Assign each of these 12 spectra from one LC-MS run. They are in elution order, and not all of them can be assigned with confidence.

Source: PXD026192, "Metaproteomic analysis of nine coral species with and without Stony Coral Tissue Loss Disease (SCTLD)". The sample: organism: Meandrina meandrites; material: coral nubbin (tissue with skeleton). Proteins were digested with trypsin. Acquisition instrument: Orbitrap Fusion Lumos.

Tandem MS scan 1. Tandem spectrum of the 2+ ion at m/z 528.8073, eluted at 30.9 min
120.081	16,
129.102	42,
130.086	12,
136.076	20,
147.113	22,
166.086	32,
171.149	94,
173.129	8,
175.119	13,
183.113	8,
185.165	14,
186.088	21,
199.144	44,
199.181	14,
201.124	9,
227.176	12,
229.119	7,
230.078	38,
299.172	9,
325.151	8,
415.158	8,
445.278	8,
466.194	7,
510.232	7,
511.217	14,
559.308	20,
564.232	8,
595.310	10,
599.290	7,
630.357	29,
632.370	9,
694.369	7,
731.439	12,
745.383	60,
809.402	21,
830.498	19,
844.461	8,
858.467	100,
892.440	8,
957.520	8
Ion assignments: y1 +K = 147.113 | y6 = 745.383 | y7 +L = 858.467 | b2 +VV = 199.144 | y1-H2O = 129.102 | y1-NH3 = 130.086 | a2 = 171.149
Best hit: VVLEPESRK
Match confidence: leaning, 80%
Other possibilities: -
Measured neutral mass: 1055.600 Da

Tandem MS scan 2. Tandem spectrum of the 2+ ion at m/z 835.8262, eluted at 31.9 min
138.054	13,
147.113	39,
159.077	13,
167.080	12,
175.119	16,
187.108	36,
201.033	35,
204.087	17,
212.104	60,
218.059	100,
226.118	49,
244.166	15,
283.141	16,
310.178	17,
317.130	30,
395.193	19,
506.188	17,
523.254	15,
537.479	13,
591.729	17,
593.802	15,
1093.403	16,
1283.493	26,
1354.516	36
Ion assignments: no ion series assigned
Best hit: not identified
Measured neutral mass: 1669.638 Da

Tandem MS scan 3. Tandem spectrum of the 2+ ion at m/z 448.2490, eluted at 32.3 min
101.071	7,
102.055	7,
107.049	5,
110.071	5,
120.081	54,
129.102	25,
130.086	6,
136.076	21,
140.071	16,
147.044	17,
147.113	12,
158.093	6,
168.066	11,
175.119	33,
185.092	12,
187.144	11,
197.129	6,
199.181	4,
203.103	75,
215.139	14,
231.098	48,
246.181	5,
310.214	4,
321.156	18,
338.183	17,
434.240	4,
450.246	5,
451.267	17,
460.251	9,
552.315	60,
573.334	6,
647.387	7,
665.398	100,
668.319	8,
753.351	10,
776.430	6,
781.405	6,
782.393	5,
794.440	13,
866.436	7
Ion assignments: y1 +R = 175.119 | y3 +YL = 451.267 | y4 +T = 552.315 | y5 +I = 665.398 | y6 +E = 794.440 | b2 +TE = 231.098 | y1-NH3 = 158.093 | y3-NH3 = 434.240 | y5-H2O = 647.387 | y6-H2O = 776.430 | a2 = 203.103 | internal-IT-CO = 187.144 | internal-IT-H2O = 197.129 | internal-IT = 215.139 | imm(E) = 102.055 | imm(Y) = 136.076
Best hit: TEITYLR
Match confidence: fairly confident, 90%
Other possibilities: -
Mods: none
Precursor error: +2.6 ppm
Explained intensity: 61%
Measured neutral mass: 894.483 Da

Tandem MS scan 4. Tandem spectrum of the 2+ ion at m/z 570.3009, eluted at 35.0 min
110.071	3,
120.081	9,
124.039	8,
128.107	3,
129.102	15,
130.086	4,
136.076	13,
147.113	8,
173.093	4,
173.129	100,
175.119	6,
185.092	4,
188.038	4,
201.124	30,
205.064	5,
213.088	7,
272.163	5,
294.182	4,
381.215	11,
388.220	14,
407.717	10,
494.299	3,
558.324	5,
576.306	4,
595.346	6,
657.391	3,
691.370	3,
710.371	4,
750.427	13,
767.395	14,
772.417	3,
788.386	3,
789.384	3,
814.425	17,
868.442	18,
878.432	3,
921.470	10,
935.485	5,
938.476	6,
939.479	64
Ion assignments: no ion series assigned
Best hit: none found
Measured neutral mass: 1138.587 Da

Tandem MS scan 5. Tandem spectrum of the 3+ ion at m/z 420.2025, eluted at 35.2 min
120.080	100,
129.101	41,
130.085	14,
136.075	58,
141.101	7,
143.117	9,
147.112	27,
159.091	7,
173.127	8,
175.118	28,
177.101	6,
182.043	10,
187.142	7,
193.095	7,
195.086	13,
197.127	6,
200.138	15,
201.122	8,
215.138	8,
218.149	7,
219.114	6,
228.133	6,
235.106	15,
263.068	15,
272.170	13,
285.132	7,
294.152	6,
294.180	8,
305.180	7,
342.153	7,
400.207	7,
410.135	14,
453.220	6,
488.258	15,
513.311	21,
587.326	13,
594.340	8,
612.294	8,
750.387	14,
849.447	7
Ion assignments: y1 +K = 147.112 | y2 +F = 294.180 | y4 +GH = 488.258 | y5 +V = 587.326 | y6 +Y = 750.387 | b3 +FDM(+15.99) = 410.135 | y1-H2O = 129.101 | y1-NH3 = 130.085 | a2 = 235.106 | internal-GH = 195.086 | internal-DM(+15.99) = 263.068 | internal-HF = 285.132 | internal-VGH = 294.152 | internal-GHF = 342.153 | imm(F) = 120.080 | imm(Y) = 136.075
Best hit: FDM(+15.99)VYVGHFK
Match confidence: fairly confident, 95%
Other possibilities: -
Mods: oxidation on M3
Precursor error: +0.3 ppm
Explained intensity: 62%
Measured neutral mass: 1257.586 Da

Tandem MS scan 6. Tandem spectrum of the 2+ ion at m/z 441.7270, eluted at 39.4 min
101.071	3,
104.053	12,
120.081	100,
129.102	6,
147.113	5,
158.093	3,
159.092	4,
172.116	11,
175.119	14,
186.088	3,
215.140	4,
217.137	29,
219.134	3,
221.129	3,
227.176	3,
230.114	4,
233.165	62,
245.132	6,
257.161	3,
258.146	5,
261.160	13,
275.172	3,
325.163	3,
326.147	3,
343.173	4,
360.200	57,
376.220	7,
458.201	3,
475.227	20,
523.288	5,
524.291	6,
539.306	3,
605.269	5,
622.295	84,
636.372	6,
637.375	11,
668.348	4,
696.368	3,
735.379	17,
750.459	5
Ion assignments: y1 +R = 175.119 | y3 +GQ = 360.200 | y4 +D = 475.227 | y5 +F = 622.295 | y6 +L = 735.379 | b2 +FL = 261.160 | y1-NH3 = 158.093 | y3-NH3 = 343.173 | y4-NH3 = 458.201 | y5-NH3 = 605.269 | a2 = 233.165 | internal-GQ = 186.088 | imm(Q) = 101.071 | imm(F) = 120.081
Best hit: FLFDGQR
Match confidence: fairly confident, 95%
Other possibilities: -
Mods: none
Precursor error: -0.1 ppm
Explained intensity: 71%
Measured neutral mass: 881.439 Da

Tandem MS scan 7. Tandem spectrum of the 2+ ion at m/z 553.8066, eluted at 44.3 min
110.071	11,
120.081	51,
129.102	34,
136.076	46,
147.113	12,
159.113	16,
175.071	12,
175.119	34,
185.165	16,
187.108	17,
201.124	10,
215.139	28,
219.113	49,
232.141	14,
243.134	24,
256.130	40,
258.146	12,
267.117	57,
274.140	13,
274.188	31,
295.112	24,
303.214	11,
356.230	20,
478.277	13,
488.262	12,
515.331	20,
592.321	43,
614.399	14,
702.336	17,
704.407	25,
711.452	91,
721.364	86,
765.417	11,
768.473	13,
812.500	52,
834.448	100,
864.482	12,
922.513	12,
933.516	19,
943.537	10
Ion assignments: y1 +R = 175.119 | y4 +NLI = 515.331 | y5 +V = 614.399 | y6 +P = 711.452 | y6++ = 356.230 | y7 +T = 812.500 | b2 +FM(+15.99) = 295.112 | a2 = 267.117 | imm(F) = 120.081
Best hit: FM(+15.99)TPVNLIR
Match confidence: fairly confident, 90%
Other possibilities: -
Mods: oxidation on M2
Precursor error: +2.9 ppm
Explained intensity: 32%
Measured neutral mass: 1105.599 Da

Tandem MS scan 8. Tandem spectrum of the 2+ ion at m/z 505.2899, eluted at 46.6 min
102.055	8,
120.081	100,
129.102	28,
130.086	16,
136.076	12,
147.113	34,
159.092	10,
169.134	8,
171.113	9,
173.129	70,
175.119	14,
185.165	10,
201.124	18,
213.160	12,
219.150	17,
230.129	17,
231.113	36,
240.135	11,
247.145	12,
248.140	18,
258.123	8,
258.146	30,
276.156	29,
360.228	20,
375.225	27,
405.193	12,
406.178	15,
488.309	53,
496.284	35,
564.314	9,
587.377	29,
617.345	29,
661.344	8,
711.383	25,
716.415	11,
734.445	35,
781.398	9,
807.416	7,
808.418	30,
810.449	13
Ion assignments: y1 +K = 147.113 | y2 +E = 276.156 | y3 +V = 375.225 | y4 +L = 488.309 | y5 +V = 587.377 | y6 +F = 734.445 | y1-H2O = 129.102 | y1-NH3 = 130.086 | y2-H2O = 258.146 | b2-H2O = 258.123 | b3-H2O = 405.193 | b3-NH3 = 406.178 | b5-H2O = 617.345 | b6-H2O = 716.415 | a2 = 248.140 | prec-H2O++ = 496.284 | internal-VL-CO = 185.165 | internal-VL = 213.160 | internal-FV-CO = 219.150 | internal-FV = 247.145 | internal-FVL = 360.228 | imm(E) = 102.055 | imm(F) = 120.081
Best hit: QFFVLVEK
Match confidence: confident, 98%
Other possibilities: -
Mods: none
Precursor error: +0.8 ppm
Explained intensity: 66%
Measured neutral mass: 1008.565 Da

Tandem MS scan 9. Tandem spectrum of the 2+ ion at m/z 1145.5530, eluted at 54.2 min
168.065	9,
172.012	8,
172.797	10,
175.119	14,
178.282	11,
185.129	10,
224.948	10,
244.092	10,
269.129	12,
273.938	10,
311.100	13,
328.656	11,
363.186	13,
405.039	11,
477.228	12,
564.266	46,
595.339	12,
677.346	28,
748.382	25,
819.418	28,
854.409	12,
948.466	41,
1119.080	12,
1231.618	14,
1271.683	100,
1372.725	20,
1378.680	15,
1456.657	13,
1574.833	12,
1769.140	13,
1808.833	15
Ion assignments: no ion series assigned
Best hit: unidentified
Measured neutral mass: 2289.091 Da

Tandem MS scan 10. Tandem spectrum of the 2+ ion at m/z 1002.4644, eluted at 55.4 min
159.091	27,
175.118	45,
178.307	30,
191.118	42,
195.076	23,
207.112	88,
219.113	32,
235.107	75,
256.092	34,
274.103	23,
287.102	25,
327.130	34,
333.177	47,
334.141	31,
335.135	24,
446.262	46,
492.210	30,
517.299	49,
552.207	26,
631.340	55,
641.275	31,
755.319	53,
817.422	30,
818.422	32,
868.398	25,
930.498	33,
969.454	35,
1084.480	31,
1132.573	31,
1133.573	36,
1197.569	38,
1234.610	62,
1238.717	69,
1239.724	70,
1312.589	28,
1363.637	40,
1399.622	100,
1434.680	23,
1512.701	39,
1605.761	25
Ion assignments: no ion series assigned
Best hit: none found
Measured neutral mass: 2002.914 Da

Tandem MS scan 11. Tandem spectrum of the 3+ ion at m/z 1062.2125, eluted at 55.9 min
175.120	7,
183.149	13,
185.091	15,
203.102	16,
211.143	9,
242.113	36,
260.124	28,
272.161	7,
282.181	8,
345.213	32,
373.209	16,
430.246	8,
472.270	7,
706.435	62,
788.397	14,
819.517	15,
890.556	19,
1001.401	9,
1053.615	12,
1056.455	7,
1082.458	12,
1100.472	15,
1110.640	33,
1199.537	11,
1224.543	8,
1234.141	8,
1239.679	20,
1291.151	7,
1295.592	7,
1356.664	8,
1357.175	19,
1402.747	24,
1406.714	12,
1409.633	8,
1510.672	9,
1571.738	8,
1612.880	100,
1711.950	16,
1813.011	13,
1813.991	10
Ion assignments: no ion series assigned
Best hit: unassigned
Measured neutral mass: 3183.616 Da
Several fragments fit a peptide of similar m/z: TTGIVMDSGDGVTHTVPIYEGYALPHAILR [z=3] - y1 = 175.120 | b2 = 203.102 | b3 = 260.124 | b4 = 373.209 | y6 = 706.435 | y7 = 819.517 | y8 = 890.556 | y9 = 1053.615 | y10 = 1110.640 | y11 = 1239.679 | y12 = 1402.747 | b16 = 1571.738 | y14 = 1612.880 | y15 = 1711.950 | y16 = 1813.011

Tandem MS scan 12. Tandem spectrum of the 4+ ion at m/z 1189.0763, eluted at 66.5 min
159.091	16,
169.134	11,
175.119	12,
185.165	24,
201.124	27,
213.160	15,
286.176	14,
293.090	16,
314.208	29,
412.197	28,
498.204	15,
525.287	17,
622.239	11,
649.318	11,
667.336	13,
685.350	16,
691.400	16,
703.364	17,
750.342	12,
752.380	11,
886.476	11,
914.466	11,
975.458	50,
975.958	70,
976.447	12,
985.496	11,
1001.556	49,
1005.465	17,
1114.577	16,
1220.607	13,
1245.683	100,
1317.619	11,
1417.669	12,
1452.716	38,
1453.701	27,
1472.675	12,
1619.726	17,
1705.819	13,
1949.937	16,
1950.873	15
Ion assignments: no ion series assigned
Best hit: none found
Measured neutral mass: 4752.276 Da